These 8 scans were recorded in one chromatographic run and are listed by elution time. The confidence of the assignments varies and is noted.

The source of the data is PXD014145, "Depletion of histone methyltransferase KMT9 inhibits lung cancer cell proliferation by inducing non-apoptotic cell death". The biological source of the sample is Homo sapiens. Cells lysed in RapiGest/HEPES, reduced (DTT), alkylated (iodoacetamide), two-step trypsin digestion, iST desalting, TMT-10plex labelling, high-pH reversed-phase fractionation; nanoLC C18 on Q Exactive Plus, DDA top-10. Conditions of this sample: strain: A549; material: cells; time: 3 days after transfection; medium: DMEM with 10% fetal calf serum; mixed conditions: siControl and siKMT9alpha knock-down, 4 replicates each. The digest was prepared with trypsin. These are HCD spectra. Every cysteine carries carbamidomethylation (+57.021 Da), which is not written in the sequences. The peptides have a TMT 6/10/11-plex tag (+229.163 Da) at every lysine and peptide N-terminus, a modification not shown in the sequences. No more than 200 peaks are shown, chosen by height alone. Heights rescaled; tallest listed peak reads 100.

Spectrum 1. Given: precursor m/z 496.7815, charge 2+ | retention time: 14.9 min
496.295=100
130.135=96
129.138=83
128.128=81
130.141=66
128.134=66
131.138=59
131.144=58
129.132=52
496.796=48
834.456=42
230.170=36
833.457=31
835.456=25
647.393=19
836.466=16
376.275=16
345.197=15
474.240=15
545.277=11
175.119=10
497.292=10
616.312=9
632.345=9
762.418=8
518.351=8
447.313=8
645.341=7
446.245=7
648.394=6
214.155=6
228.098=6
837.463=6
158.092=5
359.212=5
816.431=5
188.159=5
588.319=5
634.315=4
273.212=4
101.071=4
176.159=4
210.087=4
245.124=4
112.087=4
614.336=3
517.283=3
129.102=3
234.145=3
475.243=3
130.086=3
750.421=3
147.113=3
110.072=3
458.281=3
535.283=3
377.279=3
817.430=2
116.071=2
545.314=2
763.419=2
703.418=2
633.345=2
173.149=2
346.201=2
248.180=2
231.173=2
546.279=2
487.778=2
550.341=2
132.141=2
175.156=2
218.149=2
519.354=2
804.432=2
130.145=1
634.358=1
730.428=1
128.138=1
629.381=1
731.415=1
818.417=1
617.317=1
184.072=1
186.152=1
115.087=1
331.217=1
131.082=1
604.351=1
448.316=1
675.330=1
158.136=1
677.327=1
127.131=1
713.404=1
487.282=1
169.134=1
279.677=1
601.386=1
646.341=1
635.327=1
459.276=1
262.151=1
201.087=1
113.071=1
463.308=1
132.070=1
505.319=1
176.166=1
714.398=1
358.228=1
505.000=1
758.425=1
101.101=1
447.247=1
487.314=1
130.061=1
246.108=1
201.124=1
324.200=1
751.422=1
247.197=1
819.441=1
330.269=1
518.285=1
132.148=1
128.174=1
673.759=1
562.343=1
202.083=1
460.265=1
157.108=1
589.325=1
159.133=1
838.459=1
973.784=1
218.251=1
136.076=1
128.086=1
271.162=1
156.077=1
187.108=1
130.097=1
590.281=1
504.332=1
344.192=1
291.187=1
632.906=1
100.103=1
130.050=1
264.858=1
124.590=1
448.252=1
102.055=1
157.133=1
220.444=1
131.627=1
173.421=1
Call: EVSSVSR
Estimated confidence: 85%
Species: Homo sapiens; Order not fixed by the main ion series: none
Fragment annotation: 102.055 Imm-E; 112.087 Imm-R-NH3; 127.131 reporter ion; 128.128 reporter ion; 128.134 reporter ion; 128.138 reporter ion; 129.132 reporter ion; 129.138 reporter ion; 130.135 reporter ion; 130.141 reporter ion; 130.145 reporter ion; 131.138 reporter ion; 131.144 reporter ion; 157.108 y(1)-H2O; 158.092 y(1)-NH3; 175.119 y(1); 230.170 intact tag; 231.173 intact tag isotope; 245.124 y(2)-NH3; 262.151 y(2); 331.217 a(1); 344.192 y(3)-NH3; 359.212 b(1); 458.281 b(2); 487.778 precursor-H2O++; 535.283 y(5); 545.314 b(3); 604.351 a(4); 614.336 b(4)-H2O; 632.345 b(4); 633.345 b(4) isotope; 634.358 y(6); 703.418 a(5); 713.404 b(5)-H2O; 731.415 b(5)

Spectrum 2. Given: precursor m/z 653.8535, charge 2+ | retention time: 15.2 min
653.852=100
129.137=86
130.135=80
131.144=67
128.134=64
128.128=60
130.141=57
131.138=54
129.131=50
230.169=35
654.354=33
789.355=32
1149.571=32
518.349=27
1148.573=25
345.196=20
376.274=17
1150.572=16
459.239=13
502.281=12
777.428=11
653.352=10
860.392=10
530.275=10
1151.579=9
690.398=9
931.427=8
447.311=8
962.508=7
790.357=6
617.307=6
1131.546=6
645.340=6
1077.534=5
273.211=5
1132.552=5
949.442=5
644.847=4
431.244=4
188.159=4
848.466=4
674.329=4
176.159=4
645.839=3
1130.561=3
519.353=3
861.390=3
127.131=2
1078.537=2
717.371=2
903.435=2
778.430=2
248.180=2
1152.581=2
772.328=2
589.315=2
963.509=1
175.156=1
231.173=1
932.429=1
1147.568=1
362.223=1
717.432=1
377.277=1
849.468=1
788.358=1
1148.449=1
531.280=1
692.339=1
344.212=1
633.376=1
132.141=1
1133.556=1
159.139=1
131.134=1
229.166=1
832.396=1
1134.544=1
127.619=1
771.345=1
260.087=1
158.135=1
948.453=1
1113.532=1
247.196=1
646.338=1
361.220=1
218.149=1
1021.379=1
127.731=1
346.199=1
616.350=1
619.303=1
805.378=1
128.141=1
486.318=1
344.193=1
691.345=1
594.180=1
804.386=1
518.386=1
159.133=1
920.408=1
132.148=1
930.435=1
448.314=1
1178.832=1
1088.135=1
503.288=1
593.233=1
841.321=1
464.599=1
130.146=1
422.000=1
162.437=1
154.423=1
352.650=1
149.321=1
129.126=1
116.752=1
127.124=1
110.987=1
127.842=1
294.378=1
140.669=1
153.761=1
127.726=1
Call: DNASGDAAK
Estimated confidence: 99%
Species: Homo sapiens; Order not fixed by the main ion series: none
Fragment annotation: 127.124 reporter ion; 127.131 reporter ion; 128.128 reporter ion; 128.134 reporter ion; 128.141 reporter ion; 129.126 reporter ion; 129.131 reporter ion; 129.137 reporter ion; 130.135 reporter ion; 130.141 reporter ion; 130.146 reporter ion; 131.134 reporter ion; 131.138 reporter ion; 131.144 reporter ion; 132.141 reporter ion isotope; 132.148 reporter ion isotope; 230.169 intact tag; 231.173 intact tag isotope; 260.087 int(SGD); 345.196 b(1); 346.199 b(1) isotope; 376.274 y(1); 377.277 y(1) isotope; 431.244 a(2); 447.311 y(2); 448.314 y(2) isotope; 459.239 b(2); 502.281 a(3); 503.288 a(3) isotope; 518.349 y(3); 519.353 y(3) isotope; 530.275 b(3); 531.280 b(3) isotope; 589.315 a(4); 616.350 y(4)-NH3; 617.307 b(4); 633.376 y(4); 644.847 precursor-H2O++; 645.340 precursor-NH3++; 645.839 precursor-NH3++ isotope; 646.338 a(5); 653.852 precursor++; 654.354 precursor++ isotope; 674.329 b(5); 690.398 y(5); 771.345 b(6)-H2O; 772.328 b(6)-NH3; 777.428 y(6); 778.430 y(6) isotope; 789.355 b(6); 790.357 b(6) isotope; 832.396 a(7); 848.466 y(7); 849.468 y(7) isotope; 860.392 b(7); 861.390 b(7) isotope; 903.435 a(8); 931.427 b(8); 932.429 b(8) isotope; 962.508 y(8); 963.509 y(8) isotope

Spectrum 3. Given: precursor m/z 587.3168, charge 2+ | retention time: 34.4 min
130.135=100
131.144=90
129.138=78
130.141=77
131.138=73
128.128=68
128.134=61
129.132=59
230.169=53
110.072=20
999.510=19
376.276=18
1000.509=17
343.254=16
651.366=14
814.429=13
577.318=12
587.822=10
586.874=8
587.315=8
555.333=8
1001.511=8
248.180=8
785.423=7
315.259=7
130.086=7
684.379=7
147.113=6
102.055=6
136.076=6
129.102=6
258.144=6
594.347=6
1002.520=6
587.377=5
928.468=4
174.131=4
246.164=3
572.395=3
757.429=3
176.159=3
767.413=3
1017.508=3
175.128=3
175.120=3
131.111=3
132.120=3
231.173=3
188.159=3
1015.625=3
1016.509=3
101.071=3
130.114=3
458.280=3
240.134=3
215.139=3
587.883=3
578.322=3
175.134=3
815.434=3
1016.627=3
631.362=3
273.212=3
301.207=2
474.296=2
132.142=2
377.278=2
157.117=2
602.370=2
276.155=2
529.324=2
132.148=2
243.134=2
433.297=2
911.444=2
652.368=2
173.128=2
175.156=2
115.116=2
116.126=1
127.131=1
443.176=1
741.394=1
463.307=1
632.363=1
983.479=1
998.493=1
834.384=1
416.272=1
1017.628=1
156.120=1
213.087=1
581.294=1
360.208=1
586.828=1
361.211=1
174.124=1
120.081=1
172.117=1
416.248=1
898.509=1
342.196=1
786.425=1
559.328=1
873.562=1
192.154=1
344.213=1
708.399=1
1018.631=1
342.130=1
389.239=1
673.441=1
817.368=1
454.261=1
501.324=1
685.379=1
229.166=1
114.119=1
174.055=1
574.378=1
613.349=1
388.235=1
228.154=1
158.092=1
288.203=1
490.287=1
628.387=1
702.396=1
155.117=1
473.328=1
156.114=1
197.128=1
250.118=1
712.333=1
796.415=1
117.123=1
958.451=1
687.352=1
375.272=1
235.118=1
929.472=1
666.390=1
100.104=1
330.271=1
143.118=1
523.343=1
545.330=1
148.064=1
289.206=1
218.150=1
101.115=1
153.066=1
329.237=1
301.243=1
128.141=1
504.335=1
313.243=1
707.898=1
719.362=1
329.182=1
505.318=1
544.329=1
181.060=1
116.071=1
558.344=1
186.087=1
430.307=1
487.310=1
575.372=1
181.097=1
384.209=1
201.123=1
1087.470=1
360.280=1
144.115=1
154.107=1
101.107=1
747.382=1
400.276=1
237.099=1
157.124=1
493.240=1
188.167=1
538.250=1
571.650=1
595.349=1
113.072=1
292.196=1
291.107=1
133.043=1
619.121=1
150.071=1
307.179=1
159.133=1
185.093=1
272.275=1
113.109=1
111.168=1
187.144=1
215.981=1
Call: no reliable match

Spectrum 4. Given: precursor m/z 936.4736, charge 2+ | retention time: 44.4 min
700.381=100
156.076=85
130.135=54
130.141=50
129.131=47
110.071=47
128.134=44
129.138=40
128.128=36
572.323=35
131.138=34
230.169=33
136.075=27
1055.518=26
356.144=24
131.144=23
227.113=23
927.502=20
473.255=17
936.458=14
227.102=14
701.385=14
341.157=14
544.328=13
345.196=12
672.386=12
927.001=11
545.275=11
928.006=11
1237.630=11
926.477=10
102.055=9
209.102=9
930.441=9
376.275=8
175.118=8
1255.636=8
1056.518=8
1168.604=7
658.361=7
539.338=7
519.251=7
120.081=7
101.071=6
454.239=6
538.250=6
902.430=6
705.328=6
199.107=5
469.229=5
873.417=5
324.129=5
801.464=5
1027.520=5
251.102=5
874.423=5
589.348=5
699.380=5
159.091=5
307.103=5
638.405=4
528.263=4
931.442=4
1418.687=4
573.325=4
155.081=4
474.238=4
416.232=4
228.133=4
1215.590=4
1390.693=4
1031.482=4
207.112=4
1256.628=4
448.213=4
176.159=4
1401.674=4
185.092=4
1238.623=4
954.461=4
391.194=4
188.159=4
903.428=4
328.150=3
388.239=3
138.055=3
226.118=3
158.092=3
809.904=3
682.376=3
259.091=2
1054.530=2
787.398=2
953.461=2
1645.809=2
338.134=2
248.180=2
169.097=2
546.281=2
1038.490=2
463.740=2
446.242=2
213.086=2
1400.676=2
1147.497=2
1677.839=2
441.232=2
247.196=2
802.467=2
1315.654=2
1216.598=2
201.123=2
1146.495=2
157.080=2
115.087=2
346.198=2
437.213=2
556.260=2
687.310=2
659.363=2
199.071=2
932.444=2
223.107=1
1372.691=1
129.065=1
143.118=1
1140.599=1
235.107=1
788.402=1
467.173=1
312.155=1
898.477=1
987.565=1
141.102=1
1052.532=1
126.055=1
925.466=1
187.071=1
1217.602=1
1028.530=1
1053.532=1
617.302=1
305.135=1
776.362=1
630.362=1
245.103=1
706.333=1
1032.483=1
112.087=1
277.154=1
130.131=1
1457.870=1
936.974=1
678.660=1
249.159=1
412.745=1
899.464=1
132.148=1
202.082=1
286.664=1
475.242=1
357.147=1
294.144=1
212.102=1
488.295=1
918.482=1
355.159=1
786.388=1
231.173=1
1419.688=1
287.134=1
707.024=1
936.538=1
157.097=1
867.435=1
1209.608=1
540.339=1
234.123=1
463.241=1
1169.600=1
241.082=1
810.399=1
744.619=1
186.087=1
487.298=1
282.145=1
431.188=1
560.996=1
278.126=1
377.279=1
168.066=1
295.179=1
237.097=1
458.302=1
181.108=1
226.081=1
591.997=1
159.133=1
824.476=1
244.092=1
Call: unidentified

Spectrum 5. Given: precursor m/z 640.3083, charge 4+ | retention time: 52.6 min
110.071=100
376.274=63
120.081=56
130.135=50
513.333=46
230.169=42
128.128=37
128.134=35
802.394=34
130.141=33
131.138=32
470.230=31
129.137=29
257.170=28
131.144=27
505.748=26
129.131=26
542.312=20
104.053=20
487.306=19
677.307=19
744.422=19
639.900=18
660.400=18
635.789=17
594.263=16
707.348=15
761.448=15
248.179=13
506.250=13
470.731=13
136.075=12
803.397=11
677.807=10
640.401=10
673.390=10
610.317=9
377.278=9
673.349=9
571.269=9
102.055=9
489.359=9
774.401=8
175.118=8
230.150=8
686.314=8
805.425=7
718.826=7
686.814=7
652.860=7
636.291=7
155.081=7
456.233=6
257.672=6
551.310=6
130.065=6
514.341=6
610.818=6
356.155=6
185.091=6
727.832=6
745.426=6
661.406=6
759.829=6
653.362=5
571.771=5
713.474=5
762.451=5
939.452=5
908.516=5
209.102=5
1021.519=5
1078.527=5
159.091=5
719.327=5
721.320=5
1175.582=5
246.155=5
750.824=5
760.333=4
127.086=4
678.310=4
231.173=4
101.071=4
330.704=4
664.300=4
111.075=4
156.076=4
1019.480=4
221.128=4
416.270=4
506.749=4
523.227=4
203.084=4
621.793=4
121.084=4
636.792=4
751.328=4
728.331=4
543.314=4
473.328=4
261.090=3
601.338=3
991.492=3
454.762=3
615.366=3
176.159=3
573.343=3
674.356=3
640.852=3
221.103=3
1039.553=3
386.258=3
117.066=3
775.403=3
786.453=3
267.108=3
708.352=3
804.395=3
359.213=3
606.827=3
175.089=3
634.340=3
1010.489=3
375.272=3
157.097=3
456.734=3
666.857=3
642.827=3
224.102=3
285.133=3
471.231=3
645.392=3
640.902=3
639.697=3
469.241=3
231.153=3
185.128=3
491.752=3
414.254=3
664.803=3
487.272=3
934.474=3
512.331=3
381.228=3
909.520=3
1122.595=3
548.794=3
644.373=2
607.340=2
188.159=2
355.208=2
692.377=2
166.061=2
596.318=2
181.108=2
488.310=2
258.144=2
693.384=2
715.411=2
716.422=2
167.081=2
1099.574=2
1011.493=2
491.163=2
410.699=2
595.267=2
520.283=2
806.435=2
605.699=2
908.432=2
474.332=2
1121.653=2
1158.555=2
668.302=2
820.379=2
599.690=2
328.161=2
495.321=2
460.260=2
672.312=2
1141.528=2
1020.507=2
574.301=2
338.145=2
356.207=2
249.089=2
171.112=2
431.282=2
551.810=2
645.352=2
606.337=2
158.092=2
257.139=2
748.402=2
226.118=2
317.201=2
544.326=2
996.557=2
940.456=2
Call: no confident match

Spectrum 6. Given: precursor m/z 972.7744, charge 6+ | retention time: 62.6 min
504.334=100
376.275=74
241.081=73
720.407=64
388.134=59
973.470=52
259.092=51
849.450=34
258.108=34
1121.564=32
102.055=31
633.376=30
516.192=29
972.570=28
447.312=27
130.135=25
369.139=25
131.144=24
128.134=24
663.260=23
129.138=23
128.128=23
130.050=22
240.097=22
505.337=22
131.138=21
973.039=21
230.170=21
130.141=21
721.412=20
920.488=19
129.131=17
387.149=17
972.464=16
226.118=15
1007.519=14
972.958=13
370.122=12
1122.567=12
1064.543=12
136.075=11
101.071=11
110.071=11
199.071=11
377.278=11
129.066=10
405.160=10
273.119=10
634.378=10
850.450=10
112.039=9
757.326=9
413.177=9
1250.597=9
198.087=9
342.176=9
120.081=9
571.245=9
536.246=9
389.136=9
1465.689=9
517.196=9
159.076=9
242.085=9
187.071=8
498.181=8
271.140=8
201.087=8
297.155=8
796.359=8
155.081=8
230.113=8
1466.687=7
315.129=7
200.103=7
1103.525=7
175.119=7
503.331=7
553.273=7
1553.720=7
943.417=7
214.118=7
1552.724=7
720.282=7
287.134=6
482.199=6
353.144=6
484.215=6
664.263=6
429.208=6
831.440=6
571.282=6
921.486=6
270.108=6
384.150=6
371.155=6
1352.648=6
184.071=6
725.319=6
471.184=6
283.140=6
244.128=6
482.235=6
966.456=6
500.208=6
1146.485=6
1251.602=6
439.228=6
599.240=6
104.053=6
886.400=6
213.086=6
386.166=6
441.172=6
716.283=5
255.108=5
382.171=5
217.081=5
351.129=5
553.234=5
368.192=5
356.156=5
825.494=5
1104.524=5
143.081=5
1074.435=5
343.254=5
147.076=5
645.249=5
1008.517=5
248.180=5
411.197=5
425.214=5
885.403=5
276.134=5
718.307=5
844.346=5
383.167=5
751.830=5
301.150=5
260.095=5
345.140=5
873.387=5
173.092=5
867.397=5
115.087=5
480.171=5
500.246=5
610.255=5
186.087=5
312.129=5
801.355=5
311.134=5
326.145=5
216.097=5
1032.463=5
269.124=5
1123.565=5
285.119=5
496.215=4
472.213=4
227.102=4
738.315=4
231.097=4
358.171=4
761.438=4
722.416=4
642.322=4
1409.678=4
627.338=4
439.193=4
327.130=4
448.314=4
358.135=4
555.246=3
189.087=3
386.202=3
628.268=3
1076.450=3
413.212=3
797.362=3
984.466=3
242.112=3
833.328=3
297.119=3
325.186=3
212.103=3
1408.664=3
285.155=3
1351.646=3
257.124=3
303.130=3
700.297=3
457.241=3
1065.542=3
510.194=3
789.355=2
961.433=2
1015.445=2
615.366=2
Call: not identified

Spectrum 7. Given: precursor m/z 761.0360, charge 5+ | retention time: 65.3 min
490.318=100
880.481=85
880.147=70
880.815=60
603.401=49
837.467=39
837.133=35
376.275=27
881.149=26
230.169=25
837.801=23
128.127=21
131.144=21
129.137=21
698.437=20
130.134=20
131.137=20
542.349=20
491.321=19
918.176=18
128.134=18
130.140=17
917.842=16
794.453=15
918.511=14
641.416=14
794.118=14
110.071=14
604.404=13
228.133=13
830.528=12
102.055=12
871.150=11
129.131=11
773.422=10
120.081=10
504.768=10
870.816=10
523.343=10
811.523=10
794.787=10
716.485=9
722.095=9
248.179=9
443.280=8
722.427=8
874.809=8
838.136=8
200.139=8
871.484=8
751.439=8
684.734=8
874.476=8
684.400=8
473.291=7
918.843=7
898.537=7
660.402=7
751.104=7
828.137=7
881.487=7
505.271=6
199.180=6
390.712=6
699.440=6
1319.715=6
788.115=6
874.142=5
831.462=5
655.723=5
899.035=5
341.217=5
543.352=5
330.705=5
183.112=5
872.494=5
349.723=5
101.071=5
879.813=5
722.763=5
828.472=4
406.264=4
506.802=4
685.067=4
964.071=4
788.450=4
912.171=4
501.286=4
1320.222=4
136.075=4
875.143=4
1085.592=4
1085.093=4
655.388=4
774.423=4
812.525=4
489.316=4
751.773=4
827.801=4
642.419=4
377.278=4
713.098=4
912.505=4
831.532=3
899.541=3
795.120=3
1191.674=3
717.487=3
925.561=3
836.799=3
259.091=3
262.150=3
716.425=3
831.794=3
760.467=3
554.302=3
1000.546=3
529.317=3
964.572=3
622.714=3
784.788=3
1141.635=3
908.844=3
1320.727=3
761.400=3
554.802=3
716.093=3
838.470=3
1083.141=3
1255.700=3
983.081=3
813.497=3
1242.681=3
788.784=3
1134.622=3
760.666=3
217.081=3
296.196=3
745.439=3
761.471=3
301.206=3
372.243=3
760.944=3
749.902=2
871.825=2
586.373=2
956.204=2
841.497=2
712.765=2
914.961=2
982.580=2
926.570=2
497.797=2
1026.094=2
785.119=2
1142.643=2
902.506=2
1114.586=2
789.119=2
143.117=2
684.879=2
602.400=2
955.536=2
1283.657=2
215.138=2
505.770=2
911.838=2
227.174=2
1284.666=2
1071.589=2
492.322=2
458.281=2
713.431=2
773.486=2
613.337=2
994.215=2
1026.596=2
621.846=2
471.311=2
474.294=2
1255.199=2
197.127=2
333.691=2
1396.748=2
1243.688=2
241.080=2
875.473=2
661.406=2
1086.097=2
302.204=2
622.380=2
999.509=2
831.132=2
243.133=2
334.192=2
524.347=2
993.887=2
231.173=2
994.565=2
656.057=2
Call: unassigned

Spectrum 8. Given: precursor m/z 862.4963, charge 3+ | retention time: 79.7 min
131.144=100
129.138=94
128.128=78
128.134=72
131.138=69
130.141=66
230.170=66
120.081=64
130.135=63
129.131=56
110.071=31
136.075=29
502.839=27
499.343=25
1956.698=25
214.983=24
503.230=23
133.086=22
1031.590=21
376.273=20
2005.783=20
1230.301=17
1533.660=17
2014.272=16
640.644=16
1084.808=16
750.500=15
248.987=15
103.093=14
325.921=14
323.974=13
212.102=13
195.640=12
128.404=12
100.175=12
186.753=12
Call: unidentified